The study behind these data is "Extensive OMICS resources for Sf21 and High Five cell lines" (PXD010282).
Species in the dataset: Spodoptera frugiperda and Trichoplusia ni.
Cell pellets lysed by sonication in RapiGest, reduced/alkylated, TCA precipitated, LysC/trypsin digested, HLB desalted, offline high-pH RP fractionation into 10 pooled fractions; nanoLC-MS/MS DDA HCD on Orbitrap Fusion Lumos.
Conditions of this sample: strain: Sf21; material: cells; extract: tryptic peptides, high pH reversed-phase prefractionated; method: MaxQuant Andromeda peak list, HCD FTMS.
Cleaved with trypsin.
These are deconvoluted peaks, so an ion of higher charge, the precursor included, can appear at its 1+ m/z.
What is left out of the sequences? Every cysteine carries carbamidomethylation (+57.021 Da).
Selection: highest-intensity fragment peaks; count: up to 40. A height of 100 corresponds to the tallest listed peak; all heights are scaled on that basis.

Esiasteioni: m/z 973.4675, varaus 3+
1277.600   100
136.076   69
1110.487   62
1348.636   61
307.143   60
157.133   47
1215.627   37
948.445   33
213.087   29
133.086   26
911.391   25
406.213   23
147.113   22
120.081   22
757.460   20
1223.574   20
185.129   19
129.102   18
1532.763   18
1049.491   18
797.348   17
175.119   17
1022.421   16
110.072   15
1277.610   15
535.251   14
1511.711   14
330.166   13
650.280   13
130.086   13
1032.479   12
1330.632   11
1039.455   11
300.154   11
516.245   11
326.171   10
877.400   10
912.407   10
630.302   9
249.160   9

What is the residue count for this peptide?
Residue count: 26.

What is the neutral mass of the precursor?
Result 2917.381 Da; calc: (m/z − 1.00728) × 3.

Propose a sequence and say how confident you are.
ALPDLGEDHLATLDAYIAQNFDEVCK
Reliability: 95%
Runners-up: nothing close

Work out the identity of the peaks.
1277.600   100 unassigned
136.076   69 imm(Y)
1110.487   62 y9
1348.636   61 unassigned
307.143   60 y2
157.133   47 a2
1215.627   37 unassigned
948.445   33 b9
213.087   29 internal-PD
133.086   26 unassigned
911.391   25 y7
406.213   23 y3
147.113   22 y1
120.081   22 imm(F)
757.460   20 unassigned
1223.574   20 y10
185.129   19 b2
129.102   18 y1-H2O
1532.763   18 b15
1049.491   18 unassigned
797.348   17 y6
175.119   17 unassigned
1022.421   16 y8-NH3
110.072   15 imm(H)
1277.610   15 unassigned
535.251   14 y4
1511.711   14 unassigned
330.166   13 internal-TLD
650.280   13 y5
130.086   13 y1-NH3
1032.479   12 unassigned
1330.632   11 unassigned
1039.455   11 y8
300.154   11 internal-LGE
516.245   11 unassigned
326.171   10 internal-LPD
877.400   10 unassigned
912.407   10 unassigned
630.302   9 unassigned
249.160   9 unassigned